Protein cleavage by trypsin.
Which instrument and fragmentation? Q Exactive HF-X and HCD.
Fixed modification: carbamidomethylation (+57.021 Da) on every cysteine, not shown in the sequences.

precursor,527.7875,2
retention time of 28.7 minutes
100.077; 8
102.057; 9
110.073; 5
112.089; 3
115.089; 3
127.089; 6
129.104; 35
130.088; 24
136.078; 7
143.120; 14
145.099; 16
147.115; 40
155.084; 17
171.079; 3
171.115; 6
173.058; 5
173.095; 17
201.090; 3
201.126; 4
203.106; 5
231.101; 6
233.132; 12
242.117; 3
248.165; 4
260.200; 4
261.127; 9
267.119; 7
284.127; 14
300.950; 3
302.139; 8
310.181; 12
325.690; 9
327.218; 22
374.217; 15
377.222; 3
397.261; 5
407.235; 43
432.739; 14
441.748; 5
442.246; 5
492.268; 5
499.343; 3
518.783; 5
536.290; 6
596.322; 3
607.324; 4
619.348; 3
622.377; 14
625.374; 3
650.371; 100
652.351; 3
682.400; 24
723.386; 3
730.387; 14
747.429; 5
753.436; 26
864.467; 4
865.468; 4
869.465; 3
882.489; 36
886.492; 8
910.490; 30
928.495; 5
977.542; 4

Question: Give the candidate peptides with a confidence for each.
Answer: ATEAGVEHIK, probability 0.99

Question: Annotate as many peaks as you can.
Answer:
mz,ion
102.057,immonium E
110.073,immonium H
129.104,y1-H2O
130.088,y1-NH3
145.099,a2
147.115,y1
155.084,b2-H2O
173.095,b2
260.200,y2
284.127,b3-H2O
302.139,b3
377.222,y7^2+
397.261,y3
432.739,y8-H2O^2+
441.748,y8^2+
442.246,y8^2+ M+1
492.268,y9^2+
518.783,precursor-H2O^2+
625.374,y5
682.400,y6
753.436,y7
864.467,y8-H2O
865.468,y8-H2O M+1